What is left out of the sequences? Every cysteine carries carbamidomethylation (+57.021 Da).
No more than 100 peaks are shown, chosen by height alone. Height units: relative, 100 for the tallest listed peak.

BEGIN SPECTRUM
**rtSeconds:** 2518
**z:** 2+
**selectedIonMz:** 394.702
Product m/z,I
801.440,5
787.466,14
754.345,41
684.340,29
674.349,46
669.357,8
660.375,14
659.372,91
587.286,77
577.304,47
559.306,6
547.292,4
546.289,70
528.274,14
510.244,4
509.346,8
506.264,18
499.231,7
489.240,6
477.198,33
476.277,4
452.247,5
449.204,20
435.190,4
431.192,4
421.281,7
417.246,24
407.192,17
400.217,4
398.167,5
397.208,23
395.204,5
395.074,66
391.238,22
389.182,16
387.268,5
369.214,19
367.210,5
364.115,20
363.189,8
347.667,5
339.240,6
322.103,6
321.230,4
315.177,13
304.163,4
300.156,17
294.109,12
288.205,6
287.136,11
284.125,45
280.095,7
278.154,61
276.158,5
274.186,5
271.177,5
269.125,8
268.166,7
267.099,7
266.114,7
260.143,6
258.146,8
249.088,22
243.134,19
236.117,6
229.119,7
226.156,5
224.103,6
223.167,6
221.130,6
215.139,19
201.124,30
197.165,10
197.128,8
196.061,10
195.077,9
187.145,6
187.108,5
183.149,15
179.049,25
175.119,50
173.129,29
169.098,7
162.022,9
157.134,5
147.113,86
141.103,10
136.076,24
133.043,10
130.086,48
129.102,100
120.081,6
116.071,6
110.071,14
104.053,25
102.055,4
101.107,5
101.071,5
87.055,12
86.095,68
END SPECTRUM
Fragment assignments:
y1+ 147.113
y2+ 278.154
y3+ 391.238
y4+ 506.264
y5+ 577.304
y6+ 674.349
b4+ 398.167
y1-H2O+ 129.102
y1-NH3+ 130.086
y2-H2O+ 260.143
y4-NH3+ 489.240
b2-NH3+ 195.077
b3-NH3+ 266.114
a1+ 87.055
internal PAD 284.125
internal ADI 300.156
internal PADI 397.208
L/I immonium 86.095
K immonium 101.107
M immonium 104.053
Best hit: NPADIMK - 99%
Molecular formula: C33H57N9O11S
Monoisotopic mass: 787.3898 Da
Explained intensity: 36%

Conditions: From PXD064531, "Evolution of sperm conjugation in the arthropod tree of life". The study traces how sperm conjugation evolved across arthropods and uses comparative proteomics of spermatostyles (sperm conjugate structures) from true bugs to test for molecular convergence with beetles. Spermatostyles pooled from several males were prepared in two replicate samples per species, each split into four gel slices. The sample: organism: Cuerna striata; material: spermatostyles (pooled from several males); extract: SDS-PAGE gel slice, in-gel tryptic digest; fraction: gel slice 2. The proteins were cleaved with trypsin. Acquisition instrument: Orbitrap Fusion Lumos.